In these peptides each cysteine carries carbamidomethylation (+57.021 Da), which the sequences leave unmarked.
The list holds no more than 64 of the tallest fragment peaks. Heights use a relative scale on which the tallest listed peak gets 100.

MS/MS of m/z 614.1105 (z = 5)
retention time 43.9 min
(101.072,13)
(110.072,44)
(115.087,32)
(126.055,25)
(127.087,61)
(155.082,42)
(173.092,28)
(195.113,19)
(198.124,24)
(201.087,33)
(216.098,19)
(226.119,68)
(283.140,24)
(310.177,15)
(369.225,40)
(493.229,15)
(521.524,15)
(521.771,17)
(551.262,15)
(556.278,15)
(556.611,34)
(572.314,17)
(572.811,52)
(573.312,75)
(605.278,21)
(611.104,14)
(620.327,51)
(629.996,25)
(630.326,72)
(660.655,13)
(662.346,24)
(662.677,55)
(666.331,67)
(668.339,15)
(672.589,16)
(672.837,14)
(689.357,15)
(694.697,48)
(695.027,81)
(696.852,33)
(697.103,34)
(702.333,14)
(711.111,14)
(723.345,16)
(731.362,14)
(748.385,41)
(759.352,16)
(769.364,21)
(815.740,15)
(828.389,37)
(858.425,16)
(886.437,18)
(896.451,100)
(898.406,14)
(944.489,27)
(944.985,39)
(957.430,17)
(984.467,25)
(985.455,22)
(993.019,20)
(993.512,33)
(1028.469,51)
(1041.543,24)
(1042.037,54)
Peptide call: PQGPPQQGGHPPPPQGRPQGPPQ(deam)QGGHPRP [unlikely]; PQGPPQQGGHPPPPQ(deam)GRPQGPPQQGGHPRP [unlikely]; PQGPPQQGGHPPPPQGRPQ(deam)GPPQQGGHPRP [unlikely]
The doubt is over which residue is modified.
Taxon: Homo sapiens
Assignments (top candidate): 101.072 [imm(Q)]; 110.072 [imm(H)]; 198.124 [a2]; 226.119 [b2]; 283.140 [b3]; 369.225 [y3]; 605.278 [internal PQQGGH]; 620.327 [y6]; 630.326 [y18 3+]; 662.677 [y19 3+]; 695.027 [y20 3+]; 731.362 [y7-NH3]; 748.385 [y7]; 896.451 [y17 2+]; 944.985 [y18 2+]; 984.467 [b10]; 993.512 [y19 2+]; 1042.037 [y20 2+]

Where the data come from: The sample material stems from Homo sapiens. Conditions of this sample: material: stimulated saliva; extract: LysC and trypsin digest; method: nano-LC C18 reversed phase, Q Exactive HF, top12 DDA HCD. Note that fragmentation was by HCD.